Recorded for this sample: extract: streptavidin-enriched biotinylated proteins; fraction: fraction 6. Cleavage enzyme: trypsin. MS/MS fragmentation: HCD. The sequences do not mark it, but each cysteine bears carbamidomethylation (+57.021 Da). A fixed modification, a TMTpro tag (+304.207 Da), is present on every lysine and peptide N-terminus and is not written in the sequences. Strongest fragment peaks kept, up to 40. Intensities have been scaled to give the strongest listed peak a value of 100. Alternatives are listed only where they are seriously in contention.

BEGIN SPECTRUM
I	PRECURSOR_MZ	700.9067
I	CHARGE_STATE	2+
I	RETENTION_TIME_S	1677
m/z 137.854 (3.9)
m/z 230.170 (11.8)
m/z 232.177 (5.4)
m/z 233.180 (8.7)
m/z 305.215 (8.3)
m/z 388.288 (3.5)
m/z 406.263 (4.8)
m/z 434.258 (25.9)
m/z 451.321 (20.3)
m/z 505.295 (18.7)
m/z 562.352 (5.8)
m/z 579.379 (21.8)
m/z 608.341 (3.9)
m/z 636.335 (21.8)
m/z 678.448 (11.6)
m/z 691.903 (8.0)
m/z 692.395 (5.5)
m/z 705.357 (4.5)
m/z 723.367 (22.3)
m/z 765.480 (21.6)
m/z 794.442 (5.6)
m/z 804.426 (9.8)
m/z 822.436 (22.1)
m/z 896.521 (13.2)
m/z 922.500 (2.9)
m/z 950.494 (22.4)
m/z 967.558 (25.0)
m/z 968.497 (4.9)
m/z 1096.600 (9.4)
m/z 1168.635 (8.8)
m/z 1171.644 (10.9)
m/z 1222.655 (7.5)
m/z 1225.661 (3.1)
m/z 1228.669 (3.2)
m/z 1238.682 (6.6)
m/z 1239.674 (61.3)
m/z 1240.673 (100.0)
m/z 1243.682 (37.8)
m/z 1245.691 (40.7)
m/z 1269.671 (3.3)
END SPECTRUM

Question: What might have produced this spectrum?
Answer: EAMSVQK - almost certain, 99%

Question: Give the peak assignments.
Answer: whole tag (305.215), a1 (406.263), b1 (434.258), y1 (451.321), b2 (505.295), y2-NH3 (562.352), y2 (579.379), a3 (608.341), b3 (636.335), y3 (678.448), prec-H2O++ (691.903), prec-NH3++ (692.395), b4-H2O (705.357), b4 (723.367), y4 (765.480), a5 (794.442), b5-H2O (804.426), b5 (822.436), y5 (896.521), a6 (922.500), b6 (950.494), y6 (967.558)

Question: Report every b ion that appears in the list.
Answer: b1, b2, b3, b4, b5 and b6.